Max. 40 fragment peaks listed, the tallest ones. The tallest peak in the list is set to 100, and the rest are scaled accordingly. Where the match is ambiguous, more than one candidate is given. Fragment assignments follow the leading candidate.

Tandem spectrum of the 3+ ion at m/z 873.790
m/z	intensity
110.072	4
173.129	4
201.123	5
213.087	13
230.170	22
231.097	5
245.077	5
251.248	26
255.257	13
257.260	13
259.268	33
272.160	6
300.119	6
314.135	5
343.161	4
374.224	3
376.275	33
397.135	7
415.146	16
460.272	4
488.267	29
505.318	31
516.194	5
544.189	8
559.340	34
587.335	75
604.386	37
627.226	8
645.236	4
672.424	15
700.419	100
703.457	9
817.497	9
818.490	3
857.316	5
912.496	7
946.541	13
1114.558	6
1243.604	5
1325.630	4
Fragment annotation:
376.28 y1 +K[TMT6plex]
505.32 y2 +E
604.39 y3 +V
703.46 y4 +V
817.50 y5 +N
946.54 y6 +E
374.22 b2 +[TMT6plex]-GS
488.27 b3 +N
587.34 b4 +V
700.42 b5 +I
912.50 b7 +PN[Deamidated]
1114.56 b9 +SD
1243.60 b10 +E
460.27 a3
559.34 a4
672.42 a5
173.13 internal-TV-28
201.12 internal-TV
213.09 internal-PN[Deamidated]
231.10 internal-ET
245.08 internal-DE
300.12 internal-PN[Deamidated]S
343.16 internal-VEN
415.15 internal-PN[Deamidated]SD
544.19 internal-PN[Deamidated]SDE
645.24 internal-PN[Deamidated]SDET
230.17 intact tag
Candidate: [TMT6plex]-GSNVIPN[Deamidated]SDETETVENVVEK[TMT6plex] (confidence 95%)
Monoisotopic mass: 2618.3329 Da | From protein: Seed biotin-containing protein SBP65 (KIW84_057599, A0A9D4X1H4) | Position in protein: 530-549 | Order not fixed by the main ion series: G1-S2, P6-N7, S8-D9, T11-V14

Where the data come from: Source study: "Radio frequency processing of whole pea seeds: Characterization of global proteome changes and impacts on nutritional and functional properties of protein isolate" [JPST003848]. Species sampled: Lathyrus oleraceus subsp. oleraceus. Sample details: material: seed protein isolate. Enzyme: trypsin. Acquisition was done on Q Exactive.